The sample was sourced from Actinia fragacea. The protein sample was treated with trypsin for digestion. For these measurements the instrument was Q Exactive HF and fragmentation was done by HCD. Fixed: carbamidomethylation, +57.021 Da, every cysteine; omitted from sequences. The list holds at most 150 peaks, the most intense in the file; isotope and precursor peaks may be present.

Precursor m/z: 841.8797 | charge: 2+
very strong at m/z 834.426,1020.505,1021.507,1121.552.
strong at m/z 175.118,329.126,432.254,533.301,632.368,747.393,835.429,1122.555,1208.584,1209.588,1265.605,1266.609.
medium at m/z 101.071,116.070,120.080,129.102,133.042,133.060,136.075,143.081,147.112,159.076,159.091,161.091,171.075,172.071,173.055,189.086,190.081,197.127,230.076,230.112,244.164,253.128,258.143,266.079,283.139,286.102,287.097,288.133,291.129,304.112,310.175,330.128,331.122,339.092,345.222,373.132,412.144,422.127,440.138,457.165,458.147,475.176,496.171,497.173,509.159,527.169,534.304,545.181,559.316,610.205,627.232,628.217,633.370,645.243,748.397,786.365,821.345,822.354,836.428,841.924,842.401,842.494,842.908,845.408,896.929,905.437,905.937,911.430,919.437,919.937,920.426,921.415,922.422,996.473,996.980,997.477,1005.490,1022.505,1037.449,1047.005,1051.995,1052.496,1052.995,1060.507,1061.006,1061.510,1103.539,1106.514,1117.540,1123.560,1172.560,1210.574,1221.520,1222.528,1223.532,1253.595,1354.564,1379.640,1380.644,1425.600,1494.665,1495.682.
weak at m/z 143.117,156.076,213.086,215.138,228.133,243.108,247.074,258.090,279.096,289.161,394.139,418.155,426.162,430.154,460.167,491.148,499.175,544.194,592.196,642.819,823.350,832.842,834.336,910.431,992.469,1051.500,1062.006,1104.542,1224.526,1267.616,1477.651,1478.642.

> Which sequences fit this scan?
STDNGSTWSDVTSGLR (prob. 99%)

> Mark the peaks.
{"175.118": "y1", "345.222": "y3", "432.254": "y4", "533.301": "y5", "632.368": "y6", "747.393": "y7", "834.426": "y8", "1020.505": "y9", "1121.552": "y10", "1208.584": "y11", "1265.605": "y12", "1379.640": "y13", "1494.665": "y14", "189.086": "b2", "304.112": "b3", "418.155": "b4", "475.176": "b5", "1103.539": "y10-H2O", "1477.651": "y14-NH3", "171.075": "b2-H2O", "286.102": "b3-H2O", "457.165": "b5-H2O", "458.147": "b5-NH3", "544.194": "b6-H2O", "545.181": "b6-NH3", "645.243": "b7-H2O", "161.091": "a2", "172.071": "internal NG", "230.076": "internal DN", "258.143": "internal SGL", "287.097": "internal DNG", "288.133": "internal TW", "331.122": "internal TDN", "159.091": "Imm-W", "534.304": "y5 iso1", "633.370": "y6 iso1", "748.397": "y7 iso1", "835.429": "y8 iso1", "836.428": "y8 iso2", "1021.507": "y9 iso1", "1022.505": "y9 iso2", "1104.542": "y10-H2O iso1", "1122.555": "y10 iso1", "1123.560": "y10 iso2", "1209.588": "y11 iso1", "1266.609": "y12 iso1", "1267.616": "y12 iso2", "1380.644": "y13 iso1", "1478.642": "y14-NH3 iso1"}